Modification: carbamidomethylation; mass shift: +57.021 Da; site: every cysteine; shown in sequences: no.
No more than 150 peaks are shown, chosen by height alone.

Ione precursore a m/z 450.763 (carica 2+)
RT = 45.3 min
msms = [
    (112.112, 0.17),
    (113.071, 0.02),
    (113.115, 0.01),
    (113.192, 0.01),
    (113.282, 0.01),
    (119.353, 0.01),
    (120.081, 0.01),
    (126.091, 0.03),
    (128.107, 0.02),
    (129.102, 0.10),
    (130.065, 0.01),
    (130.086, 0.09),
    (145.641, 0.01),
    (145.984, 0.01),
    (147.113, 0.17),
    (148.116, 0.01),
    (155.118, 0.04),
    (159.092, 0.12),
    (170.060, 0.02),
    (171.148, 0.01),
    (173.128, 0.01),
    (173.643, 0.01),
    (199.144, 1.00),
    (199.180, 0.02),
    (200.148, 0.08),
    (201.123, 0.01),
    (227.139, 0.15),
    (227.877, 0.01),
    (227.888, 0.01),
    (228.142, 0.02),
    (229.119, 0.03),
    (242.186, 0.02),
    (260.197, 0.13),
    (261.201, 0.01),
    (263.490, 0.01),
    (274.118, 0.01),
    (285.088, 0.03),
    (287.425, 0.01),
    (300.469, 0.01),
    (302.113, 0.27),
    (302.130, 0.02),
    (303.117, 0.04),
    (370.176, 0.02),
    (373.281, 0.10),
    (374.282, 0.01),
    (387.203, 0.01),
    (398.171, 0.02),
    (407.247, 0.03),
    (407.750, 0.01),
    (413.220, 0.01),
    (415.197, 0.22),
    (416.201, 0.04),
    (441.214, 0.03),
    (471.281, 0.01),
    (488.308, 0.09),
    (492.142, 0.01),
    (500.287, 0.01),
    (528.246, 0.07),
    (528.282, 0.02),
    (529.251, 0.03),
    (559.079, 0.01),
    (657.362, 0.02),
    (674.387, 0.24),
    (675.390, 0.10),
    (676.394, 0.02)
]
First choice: [Delta:H(2)C(2)]-SLWDLLK
Match probability: 80%
Next best: none of these (prob. 20%)
Interpreted peaks:
y(1)	147.113
y(2)	260.197
y(3)	373.281
y(4)	488.308
y(5)	674.387
b(2)	227.139
b(3)	413.220
b(4)	528.246
y(1)-H2O	129.102
y(1)-NH3	130.086
y(2)-H2O	242.186
y(4)-NH3	471.281
y(5)-NH3	657.362
a(2)	199.144
internal DL-CO	201.123
internal DL	229.119
internal WD-CO	274.118
internal WD	302.113
internal LWD	415.197
internal LWDL	528.282
imm W	159.092
y(1) M+1	148.116
a(2) M+1	200.148
b(2) M+1	228.142
y(2) M+1	261.201
internal WD M+1	303.117
y(3) M+1	374.282
internal LWD M+1	416.201
b(4) M+1	529.251
y(5) M+1	675.390
y(5) M+2	676.394

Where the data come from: Peptides were produced with trypsin as the protease. The measurements were made on Q Exactive.